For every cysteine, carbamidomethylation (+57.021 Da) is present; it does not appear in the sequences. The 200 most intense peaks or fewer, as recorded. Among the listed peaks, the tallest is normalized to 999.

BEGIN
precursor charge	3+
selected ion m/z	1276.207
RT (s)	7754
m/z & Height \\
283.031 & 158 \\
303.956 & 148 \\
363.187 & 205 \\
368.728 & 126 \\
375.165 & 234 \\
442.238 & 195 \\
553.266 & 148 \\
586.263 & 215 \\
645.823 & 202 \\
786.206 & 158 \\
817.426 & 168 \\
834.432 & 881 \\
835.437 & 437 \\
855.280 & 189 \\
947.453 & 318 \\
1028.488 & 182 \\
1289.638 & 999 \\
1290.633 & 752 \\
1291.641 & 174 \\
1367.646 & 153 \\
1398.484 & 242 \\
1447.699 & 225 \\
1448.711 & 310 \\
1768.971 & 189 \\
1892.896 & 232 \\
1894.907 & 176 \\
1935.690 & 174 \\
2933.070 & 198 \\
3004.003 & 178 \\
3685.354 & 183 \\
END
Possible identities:
* DGPM[Oxidation]CMFDNQGGAPNYYPNSFSAPETQPQFVESK (30%)
* DGPMCM[Oxidation]FDNQGGAPNYYPNSFSAPETQPQFVESK (30%)
Peaks accounted for for the leading candidate: y3 (363.187); PNY internal (375.165); y7 (834.432); y7 iso1 (835.437); b7 (855.280); y18++ (1028.488); y11 (1289.638); y11 iso1 (1290.633); y11 iso2 (1291.641); y13 (1447.699); y13 iso1 (1448.711); y17 (1892.896)

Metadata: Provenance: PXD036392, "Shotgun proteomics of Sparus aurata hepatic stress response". The biological material was derived from Sparus aurata. Conditions of this sample: material: liver; trial: overcrowding; time: 54 days. Protein cleavage by trypsin. Instrument: Q Exactive.